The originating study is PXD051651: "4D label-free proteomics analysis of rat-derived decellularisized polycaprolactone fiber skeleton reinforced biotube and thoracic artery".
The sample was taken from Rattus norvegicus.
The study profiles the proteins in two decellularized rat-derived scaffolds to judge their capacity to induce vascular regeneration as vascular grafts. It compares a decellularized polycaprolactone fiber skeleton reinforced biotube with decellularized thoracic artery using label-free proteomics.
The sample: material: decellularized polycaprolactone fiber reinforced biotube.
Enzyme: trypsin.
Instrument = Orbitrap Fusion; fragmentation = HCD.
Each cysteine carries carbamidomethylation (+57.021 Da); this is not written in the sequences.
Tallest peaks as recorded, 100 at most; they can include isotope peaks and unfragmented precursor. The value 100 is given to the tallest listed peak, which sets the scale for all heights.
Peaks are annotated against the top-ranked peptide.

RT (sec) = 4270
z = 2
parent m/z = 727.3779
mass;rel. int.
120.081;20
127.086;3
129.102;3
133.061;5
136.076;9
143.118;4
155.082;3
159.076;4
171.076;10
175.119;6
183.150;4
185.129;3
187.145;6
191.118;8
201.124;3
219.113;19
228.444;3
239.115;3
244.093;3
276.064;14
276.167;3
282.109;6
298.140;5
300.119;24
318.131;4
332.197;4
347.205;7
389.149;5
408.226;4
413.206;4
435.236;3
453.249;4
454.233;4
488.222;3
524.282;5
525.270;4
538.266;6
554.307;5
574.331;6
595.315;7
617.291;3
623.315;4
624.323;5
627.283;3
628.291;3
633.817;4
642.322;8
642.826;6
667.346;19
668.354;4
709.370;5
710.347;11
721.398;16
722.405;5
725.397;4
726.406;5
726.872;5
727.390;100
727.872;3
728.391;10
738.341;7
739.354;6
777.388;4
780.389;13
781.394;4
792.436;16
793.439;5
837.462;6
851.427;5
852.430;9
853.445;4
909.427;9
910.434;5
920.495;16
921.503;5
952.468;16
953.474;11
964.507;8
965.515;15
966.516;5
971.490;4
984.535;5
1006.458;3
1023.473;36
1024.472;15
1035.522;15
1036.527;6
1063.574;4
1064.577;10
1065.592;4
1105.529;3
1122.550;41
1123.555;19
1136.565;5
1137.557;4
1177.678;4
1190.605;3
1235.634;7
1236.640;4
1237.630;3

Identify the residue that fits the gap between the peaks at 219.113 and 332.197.
The gap comes to 113.084. The residue that fits is leucine or isoleucine (L/I), residue mass 113.084.

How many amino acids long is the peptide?
The peptide has 13 residues.

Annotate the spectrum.
- 175.119: y(1)+ +R
- 276.167: y(2)+ +T
- 347.205: y(3)+ +A
- 574.331: y(5)+ +NI
- 721.398: y(6)+ +F
- 792.436: y(7)+ +A
- 920.495: y(8)+ +Q
- 1035.522: y(9)+ +D
- 1122.550: y(10)+ +S
- 1235.634: y(11)+ +I
- 219.113: b(2)+ +FA
- 332.197: b(3)+ +I
- 1105.529: y(10)-NH3+
- 191.118: a(2)+
- 120.081: Imm-F
- 722.405: y(6)+ isotope
- 793.439: y(7)+ isotope
- 921.503: y(8)+ isotope
- 1036.527: y(9)+ isotope
- 1123.555: y(10)+ isotope
- 1236.640: y(11)+ isotope

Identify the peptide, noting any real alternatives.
{"FAISDQAFNIATR": "99%"}

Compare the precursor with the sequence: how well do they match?
The calculated m/z equals 727.3753; accordingly, the error equals +3.5 ppm.

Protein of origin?
Lipopolysaccharide-binding protein (Lbp, Q63313), residues 279 to 291.